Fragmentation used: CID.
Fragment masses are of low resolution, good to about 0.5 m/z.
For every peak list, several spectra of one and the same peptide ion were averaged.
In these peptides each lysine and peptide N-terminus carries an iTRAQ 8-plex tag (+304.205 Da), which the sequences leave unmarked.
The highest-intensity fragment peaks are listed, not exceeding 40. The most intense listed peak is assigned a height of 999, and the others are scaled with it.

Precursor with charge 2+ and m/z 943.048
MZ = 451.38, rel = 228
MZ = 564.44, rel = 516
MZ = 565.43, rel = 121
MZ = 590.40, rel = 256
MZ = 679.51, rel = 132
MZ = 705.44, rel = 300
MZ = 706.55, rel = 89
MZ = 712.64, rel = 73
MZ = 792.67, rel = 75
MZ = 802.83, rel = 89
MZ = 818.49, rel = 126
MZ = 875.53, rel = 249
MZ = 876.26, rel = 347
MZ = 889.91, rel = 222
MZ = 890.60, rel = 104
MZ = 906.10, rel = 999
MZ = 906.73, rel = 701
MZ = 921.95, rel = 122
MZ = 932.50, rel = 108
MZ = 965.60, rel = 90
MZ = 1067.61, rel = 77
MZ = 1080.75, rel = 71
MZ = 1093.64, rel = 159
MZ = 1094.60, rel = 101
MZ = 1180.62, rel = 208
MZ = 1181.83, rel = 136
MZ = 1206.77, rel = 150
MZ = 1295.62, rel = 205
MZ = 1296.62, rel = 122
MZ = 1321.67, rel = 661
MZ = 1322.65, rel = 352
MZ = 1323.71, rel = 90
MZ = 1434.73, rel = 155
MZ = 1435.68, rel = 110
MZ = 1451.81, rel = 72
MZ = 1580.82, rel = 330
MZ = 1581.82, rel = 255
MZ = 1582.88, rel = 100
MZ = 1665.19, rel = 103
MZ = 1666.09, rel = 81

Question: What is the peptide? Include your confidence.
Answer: {"GLDDLFQIDIK": 0.99}

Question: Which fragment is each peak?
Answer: {"451.38": "y1", "564.44": "y2", "679.51": "y3", "792.67": "y4", "1067.61": "y6", "1180.62": "y7", "590.40": "b3", "705.44": "b4", "818.49": "b5", "965.60": "b6", "1093.64": "b7", "1206.77": "b8", "1321.67": "b9", "1434.73": "b10", "565.43": "y2 13C", "706.55": "b4 13C", "1094.60": "b7 13C", "1322.65": "b9 13C", "1435.68": "b10 13C"}